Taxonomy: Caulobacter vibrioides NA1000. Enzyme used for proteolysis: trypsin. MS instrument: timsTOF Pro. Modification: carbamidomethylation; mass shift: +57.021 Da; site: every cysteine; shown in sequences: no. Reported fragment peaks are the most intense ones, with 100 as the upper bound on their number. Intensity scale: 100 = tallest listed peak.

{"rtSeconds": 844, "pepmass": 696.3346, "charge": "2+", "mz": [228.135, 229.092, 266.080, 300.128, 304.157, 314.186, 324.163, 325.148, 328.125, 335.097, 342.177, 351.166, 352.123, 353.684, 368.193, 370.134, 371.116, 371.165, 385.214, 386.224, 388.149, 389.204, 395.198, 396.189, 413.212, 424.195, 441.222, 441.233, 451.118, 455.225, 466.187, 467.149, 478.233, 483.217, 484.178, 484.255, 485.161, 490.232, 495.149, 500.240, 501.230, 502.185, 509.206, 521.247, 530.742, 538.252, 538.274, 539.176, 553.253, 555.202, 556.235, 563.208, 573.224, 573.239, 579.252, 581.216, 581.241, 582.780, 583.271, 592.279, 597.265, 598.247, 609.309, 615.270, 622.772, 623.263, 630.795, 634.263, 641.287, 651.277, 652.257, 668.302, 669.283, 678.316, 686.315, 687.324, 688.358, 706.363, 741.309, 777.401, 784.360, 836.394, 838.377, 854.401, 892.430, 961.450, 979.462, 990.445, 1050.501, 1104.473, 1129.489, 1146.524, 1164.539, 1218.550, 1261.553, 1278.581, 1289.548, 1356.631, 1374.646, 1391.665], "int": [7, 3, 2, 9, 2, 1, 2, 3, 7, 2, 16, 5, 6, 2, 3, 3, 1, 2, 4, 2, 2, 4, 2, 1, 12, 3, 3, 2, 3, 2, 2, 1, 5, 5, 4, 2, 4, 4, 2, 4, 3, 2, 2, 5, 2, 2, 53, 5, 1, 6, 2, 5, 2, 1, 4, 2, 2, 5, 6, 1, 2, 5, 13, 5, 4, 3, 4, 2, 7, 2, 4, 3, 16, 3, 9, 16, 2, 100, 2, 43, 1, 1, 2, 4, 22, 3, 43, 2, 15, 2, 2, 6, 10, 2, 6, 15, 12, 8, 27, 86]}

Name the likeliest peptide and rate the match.
LNNASDAPAPHER
Confidence: high
Next best: none

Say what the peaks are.
228.135 -> b2, 229.092 -> internal NN, 300.128 -> internal NNA, 304.157 -> y2, 314.186 -> a3, 324.163 -> b3-H2O, 325.148 -> b3-NH3, 342.177 -> b3, 353.684 -> y6(2+), 388.149 -> internal NASD, 389.204 -> y7(2+), 395.198 -> b4-H2O, 396.189 -> b4-NH3, 413.212 -> b4, 424.195 -> y3-NH3, 441.222 -> y3, 483.217 -> b5-NH3, 490.232 -> y9(2+), 500.240 -> b5, 521.247 -> y4-NH3, 538.274 -> y4, 582.780 -> y11(2+), 592.279 -> y5-NH3, 597.265 -> b6-H2O, 598.247 -> b6-NH3, 609.309 -> y5, 615.270 -> b6, 630.795 -> y12-H2O(2+), 668.302 -> b7-H2O, 669.283 -> b7-NH3, 686.315 -> b7, 687.324 -> prec-H2O(2+), 688.358 -> y6-H2O, 706.363 -> y6, 777.401 -> y7, 836.394 -> b9-H2O, 854.401 -> b9, 892.430 -> y8, 961.450 -> y9-H2O, 979.462 -> y9, 1050.501 -> y10, 1146.524 -> y11-H2O, 1164.539 -> y11, 1261.553 -> y12-NH3, 1278.581 -> y12, 1391.665 -> prec

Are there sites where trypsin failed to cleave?
None were missed.

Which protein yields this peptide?
UvrABC system protein A (uvrA, A0A0H3CB72), residues 672 to 684.

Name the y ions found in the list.
y2, y3, y4, y5, y6, y7, y8, y9, y10, y11 and y12.